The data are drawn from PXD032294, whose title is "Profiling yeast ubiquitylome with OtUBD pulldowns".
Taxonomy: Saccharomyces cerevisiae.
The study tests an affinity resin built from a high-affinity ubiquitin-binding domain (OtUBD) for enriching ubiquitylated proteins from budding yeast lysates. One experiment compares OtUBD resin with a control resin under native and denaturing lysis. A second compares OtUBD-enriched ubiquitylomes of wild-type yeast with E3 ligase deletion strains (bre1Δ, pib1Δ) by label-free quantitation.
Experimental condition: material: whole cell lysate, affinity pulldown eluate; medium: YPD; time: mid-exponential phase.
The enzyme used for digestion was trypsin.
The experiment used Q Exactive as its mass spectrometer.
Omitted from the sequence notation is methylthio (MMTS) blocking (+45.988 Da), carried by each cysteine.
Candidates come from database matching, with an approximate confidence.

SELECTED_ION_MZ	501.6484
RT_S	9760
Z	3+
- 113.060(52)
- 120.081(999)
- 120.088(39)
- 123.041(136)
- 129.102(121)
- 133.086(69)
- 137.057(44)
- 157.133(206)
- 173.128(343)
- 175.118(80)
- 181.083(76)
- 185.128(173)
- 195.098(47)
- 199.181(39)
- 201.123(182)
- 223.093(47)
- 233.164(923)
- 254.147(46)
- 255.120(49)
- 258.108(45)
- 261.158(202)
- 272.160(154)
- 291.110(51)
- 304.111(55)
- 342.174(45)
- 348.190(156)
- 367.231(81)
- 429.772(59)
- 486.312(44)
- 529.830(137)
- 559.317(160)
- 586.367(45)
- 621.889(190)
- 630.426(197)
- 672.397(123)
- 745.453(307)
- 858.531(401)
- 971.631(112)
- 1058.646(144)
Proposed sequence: FIALSILDKLITR
P(correct): 99%
Mass error: +0.1 ppm; Bond coverage: 8 of 12; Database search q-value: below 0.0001; From protein: Exportin-1 (CRM1, P30822); Residues: 65-77; Measured neutral mass: 1501.923 Da; Residues the ladder does not order: F1-I2, K9-T12
Interpreted peaks: 120.081 (imm. F), 157.133 (IA-CO internal), 173.128 (LS-CO internal), 175.118 (y1), 185.128 (IA internal), 201.123 (LS internal), 233.164 (a2), 254.147 (ALS-H2O internal), 261.158 (b2), 272.160 (ALS internal), 429.772 (y7²⁺), 486.312 (y8²⁺), 529.830 (y9²⁺), 586.367 (y10²⁺), 621.889 (y11²⁺), 630.426 (y5), 745.453 (y6), 858.531 (y7), 971.631 (y8), 1058.646 (y9)